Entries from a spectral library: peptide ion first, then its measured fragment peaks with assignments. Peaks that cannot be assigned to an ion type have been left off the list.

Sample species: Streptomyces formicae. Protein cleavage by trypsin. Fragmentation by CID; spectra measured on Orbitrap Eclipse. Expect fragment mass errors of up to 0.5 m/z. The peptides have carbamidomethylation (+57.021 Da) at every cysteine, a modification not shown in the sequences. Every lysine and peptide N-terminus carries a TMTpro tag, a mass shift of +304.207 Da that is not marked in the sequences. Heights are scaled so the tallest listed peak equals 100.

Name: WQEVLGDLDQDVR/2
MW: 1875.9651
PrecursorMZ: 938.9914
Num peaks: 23
274.12 35 y2
463.27 8 a1
491.29 36 b1
492.19 10 b1 iso1
517.29 51 y4
619.53 14 b2
632.29 8 y5
745.42 100 y6
746.39 62 y6 iso1
748.38 31 b3
749.40 17 b3 iso1
847.50 64 b4
917.44 42 y8
960.55 29 b5
1030.57 36 y9
1129.57 14 y10
1132.63 85 b7
1245.55 7 b8
1258.60 14 y11
1360.68 52 b9
1369.66 13 y12-NH3
1386.69 16 y12
1603.82 28 b11
Conf.: almost certain, 99%

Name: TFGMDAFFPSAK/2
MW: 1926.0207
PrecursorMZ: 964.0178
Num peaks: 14
451.25 14 y1
522.39 7 y2
706.41 100 y4
707.42 47 y4 iso1
741.31 10 b4
853.51 29 y5
856.39 36 b5
927.45 17 b6
1000.52 8 y6
1071.62 28 y7
1074.49 35 b7
1193.51 6 a8
1221.61 36 b8
1374.74 8 y10
Conf.: almost certain, 99%

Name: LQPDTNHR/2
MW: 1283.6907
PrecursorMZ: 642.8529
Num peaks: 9
418.33 28 b1
527.27 80 y4
546.41 33 b2
633.75 100 prec-H2O 2+
739.35 32 y6
758.45 71 b4
867.42 24 y7
973.58 6 b6
1110.60 19 b7
Conf.: highly likely, 95%

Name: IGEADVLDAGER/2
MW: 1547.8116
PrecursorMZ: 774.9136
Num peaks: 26
390.23 10 a1
415.13 4 y4-NH3
418.32 23 b1
432.16 77 y4
433.16 4 y4 iso1
475.29 5 b2
576.33 3 a3
604.44 11 b3
759.37 50 y7
760.32 10 y7 iso1
765.89 18 prec-H2O 2+
790.39 37 b5
791.27 6 b5 iso1
857.40 3 y8-NH3
874.53 5 y8
889.40 10 b6
945.39 14 y9
1002.51 8 b7
1074.45 4 y10
1117.58 100 b8
1131.50 55 y11
1132.53 6 y11 iso1
1188.60 5 b9
1245.66 4 b10
1374.69 14 b11
1375.74 4 b11 iso1
Conf.: almost certain, 99%

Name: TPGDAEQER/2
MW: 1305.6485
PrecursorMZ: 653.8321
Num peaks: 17
304.16 1 y2
378.29 5 a1
406.28 48 b1
407.32 2 b1 iso1
432.22 15 y3
632.31 100 y5
633.31 7 y5 iso1
644.93 36 prec-H2O 2+
675.39 64 b4
676.23 4 b4 iso1
746.41 5 b5
875.46 21 b6
901.46 67 y8
902.48 7 y8 iso1
1003.49 5 b7
1132.63 20 b8
1133.57 3 b8 iso1
Conf.: almost certain, 99%

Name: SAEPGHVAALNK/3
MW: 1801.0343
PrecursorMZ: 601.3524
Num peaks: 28
442.21 62 b6 2+
451.35 20 y1
452.30 3 y1 iso1
460.27 2 y6 2+
491.79 66 b7 2+
527.30 71 b8 2+
548.37 8 y2-NH3
562.82 100 b9 2+
565.38 58 y2
566.35 20 y2 iso1
592.31 26 b3
593.26 5 b3 iso1
619.33 29 b10 2+
676.38 17 b11 2+
678.42 32 y3
679.44 7 y3 iso1
732.45 3 y4-NH3
746.37 6 b5
747.40 2 b5 iso1
749.49 31 y4
750.49 7 y4 iso1
803.47 5 y5-NH3
820.52 45 y5
821.46 16 y5 iso1
883.44 6 b6
884.49 2 b6 iso1
919.59 9 y6
920.53 2 y6 iso1
Conf.: almost certain, 99%